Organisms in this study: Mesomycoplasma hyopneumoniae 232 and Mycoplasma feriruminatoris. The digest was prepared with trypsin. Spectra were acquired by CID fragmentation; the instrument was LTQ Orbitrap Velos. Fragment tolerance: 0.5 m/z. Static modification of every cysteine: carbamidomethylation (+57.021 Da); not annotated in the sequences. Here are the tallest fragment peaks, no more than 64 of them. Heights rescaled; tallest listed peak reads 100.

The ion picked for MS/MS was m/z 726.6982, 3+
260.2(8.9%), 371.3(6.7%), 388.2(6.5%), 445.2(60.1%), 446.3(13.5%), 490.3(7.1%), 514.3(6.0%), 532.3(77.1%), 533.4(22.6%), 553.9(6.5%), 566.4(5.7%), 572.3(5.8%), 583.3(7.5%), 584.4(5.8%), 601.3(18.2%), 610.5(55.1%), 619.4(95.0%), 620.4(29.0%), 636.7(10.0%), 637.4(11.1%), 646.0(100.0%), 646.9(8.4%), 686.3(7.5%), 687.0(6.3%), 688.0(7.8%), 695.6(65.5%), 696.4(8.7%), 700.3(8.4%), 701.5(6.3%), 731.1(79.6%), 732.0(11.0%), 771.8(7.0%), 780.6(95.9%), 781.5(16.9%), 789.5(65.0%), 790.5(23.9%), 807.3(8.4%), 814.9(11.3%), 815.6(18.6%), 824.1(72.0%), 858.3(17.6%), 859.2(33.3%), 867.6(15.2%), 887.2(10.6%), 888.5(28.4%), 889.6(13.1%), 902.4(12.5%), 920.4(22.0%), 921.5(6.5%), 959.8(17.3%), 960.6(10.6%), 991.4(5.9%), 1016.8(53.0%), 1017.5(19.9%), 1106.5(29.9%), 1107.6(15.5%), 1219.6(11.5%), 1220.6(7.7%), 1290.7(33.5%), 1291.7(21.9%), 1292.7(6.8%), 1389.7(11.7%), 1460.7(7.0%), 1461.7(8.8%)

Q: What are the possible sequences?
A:
* SGESEDTTIADLAVAVSSGQIK: 99%

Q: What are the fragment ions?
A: 260.2 = y2, 371.3 = y3-NH3, 388.2 = y3, 445.2 = y4, 446.3 = y4 13C, 490.3 = b5, 514.3 = y5-H2O, 532.3 = y5, 533.4 = y5 13C, 553.9 = b11++, 601.3 = y6-H2O or b12-H2O++, 610.5 = b12++, 619.4 = y6, 620.4 = y6 13C, 636.7 = b13-H2O++, 646.0 = b13++, 695.6 = b14++, 731.1 = b15++, 780.6 = b16++, 789.5 = y8, 790.5 = y8 13C, 807.3 = b8, 814.9 = b17-H2O++, 824.1 = b17++, 867.6 = b18++, 887.2 = b19-H2O++, 888.5 = y9, 889.6 = y9 13C, 902.4 = b9-H2O, 920.4 = b9, 921.5 = b9 13C, 991.4 = b10, 1016.8 = b21++, 1106.5 = b11, 1107.6 = b11 13C, 1219.6 = b12, 1220.6 = b12 13C, 1290.7 = b13, 1291.7 = b13 13C, 1389.7 = b14, 1460.7 = b15

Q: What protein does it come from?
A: Enolase (eno, Q601S2, Mesomycoplasma hyopneumoniae), residues 389 to 410.